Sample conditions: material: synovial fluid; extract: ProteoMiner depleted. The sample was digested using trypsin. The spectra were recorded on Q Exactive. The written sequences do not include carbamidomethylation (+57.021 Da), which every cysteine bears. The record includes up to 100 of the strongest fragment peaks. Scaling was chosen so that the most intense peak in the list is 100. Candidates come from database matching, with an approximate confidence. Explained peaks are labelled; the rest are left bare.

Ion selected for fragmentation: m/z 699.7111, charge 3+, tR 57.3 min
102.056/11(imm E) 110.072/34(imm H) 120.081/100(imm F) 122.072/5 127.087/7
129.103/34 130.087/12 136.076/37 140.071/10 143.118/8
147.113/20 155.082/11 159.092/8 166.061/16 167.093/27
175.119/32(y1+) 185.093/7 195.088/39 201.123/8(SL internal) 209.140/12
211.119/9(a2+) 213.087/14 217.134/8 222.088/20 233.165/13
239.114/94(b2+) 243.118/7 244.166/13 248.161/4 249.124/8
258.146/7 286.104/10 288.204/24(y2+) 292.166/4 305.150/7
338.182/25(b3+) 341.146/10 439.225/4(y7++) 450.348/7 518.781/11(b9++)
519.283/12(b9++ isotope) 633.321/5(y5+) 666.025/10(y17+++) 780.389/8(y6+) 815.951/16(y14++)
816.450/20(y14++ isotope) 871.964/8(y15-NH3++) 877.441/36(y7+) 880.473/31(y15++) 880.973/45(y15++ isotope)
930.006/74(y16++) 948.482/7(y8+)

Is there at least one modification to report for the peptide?
No reportable modification.

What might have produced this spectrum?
{"THVESLRVNLAPFSEELR": 0.99}